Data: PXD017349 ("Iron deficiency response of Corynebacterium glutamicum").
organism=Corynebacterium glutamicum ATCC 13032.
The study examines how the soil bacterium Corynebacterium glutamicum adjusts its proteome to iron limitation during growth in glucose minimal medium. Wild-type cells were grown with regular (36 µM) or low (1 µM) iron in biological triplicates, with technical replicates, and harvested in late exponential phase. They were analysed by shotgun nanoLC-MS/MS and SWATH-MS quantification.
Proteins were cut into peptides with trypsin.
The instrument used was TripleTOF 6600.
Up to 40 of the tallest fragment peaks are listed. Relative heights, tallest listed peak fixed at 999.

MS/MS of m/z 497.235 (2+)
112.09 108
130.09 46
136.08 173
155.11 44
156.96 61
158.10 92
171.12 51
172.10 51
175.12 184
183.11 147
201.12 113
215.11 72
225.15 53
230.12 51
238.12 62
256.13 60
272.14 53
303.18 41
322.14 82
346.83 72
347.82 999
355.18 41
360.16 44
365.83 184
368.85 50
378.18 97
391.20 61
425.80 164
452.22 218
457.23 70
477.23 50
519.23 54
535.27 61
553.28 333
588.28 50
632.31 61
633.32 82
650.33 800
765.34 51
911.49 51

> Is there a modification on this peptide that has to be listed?
Modifications to report: none.

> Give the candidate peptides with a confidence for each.
LDDPTGYGR
Certainty: secure

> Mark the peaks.
y6 650.33; y5 553.28; y4 452.22; y1 175.12; imm. Y 136.08; a2 201.12; imm. R-NH3 112.09; y3-NH3 378.18; y1-NH3 158.10; int TGY 322.14; y2-NH3 215.11; int PTG-H2O 238.12; y5-H2O 535.27; y6-H2O 632.31; int PTG 256.13; y7 765.34

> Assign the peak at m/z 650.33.
Ion y6 is the peak at m/z 650.33: the last 6 residues (PTGYGR), charge 1+.

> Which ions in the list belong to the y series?
y1, y4, y5, y6 and y7.

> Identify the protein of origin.
Bifunctional protein GlmU (glmU, Q8NRU8), residues 144 to 152.